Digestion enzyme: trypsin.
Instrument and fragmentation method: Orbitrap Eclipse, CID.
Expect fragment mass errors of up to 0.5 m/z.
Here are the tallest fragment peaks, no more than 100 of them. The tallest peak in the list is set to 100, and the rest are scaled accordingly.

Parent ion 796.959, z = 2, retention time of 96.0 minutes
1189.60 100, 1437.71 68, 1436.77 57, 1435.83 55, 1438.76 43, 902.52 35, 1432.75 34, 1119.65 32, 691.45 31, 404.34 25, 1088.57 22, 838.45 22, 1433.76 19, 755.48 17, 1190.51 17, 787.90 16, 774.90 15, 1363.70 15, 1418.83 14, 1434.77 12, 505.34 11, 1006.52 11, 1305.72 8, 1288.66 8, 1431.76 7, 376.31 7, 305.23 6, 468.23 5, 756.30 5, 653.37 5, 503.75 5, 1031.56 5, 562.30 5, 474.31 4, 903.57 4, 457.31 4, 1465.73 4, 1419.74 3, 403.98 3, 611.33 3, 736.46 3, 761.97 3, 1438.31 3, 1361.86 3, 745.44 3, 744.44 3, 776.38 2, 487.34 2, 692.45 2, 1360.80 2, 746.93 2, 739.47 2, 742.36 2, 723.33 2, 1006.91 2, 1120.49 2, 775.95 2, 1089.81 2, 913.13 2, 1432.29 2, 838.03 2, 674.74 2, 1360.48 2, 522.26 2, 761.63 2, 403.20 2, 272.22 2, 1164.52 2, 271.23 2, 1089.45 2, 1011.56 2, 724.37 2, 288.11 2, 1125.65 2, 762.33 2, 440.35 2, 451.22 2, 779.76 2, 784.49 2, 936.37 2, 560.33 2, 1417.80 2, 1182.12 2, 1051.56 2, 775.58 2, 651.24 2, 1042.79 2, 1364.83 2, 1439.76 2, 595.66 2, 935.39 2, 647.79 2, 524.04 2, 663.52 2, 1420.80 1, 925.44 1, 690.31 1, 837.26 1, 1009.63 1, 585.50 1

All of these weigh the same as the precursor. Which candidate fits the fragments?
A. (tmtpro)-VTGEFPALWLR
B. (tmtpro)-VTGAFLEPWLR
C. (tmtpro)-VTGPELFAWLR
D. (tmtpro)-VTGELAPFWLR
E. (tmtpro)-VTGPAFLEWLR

The answer is A. Series b and y, matched ions: 18 for A, 12 for B, 15 for C, 14 for D and 13 for E.

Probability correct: 99%
Peaks accounted for:
y3	474.31
y6	755.48
y7	902.52
y8	1031.56
y9	1088.57
y10	1189.60
b1	404.34
b2	505.34
b3	562.30
b4	691.45
b5	838.45
b7	1006.52
b8	1119.65
b9	1305.72
b10	1418.83
y3-NH3	457.31
b2-H2O	487.34
a1	376.31
p-H2O^2	787.90
b4+i	692.45
y6+i	756.30
y7+i	903.57
y9+i	1089.45
b8+i	1120.49
y10+i	1190.51
b10+i	1419.74